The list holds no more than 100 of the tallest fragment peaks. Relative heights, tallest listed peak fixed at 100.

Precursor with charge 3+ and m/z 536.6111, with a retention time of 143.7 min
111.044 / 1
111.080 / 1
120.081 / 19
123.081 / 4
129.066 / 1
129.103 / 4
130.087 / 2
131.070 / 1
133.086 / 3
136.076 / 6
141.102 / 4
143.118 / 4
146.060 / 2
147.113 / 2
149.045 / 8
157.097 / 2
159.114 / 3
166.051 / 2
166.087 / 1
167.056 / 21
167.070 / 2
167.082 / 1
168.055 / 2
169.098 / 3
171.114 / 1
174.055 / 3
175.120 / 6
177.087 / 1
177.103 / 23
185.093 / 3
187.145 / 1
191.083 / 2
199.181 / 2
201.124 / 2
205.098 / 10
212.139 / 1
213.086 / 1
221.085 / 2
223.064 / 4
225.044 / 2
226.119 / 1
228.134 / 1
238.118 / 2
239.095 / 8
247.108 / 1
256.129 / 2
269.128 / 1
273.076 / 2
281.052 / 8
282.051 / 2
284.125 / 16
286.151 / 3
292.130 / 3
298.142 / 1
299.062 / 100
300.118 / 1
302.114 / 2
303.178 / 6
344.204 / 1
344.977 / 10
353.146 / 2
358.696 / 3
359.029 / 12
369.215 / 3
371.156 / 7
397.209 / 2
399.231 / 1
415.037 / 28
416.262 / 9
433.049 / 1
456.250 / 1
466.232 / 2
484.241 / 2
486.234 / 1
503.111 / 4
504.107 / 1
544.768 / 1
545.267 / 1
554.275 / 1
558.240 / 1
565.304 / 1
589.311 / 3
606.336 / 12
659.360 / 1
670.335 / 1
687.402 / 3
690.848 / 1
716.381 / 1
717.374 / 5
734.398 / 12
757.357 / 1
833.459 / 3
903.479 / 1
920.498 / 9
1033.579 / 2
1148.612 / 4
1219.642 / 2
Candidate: GFSPADISVQW(+3.99)LQR
Match probability: 90%
PTMs: oxidation to kynurenine on W11
Monoisotopic mass: 1606.8104 Da
Precursor mass error: +0.7 ppm
Explained intensity: 34%
What each peak is: 175.120 y1, 303.178 y2, 416.262 y3, 606.336 y4, 734.398 y5, 833.459 y6, 920.498 y7, 1033.579 y8, 1148.612 y9, 1219.642 y10, 205.098 b2, 292.130 b3, 286.151 y2-NH3, 399.231 y3-NH3, 589.311 y4-NH3, 717.374 y5-NH3, 903.479 y7-NH3, 757.357 b8-H2O, 177.103 a2, 238.118 int. SPA-H2O, 256.129 int. SPA, 284.125 int. PAD, 371.156 int. SPAD, 397.209 int. PADI, 484.241 int. PADIS, 120.081 Imm-F

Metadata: Proteolytic enzyme: trypsin. Instrument used: Q Exactive HF. Fragmentation used: HCD.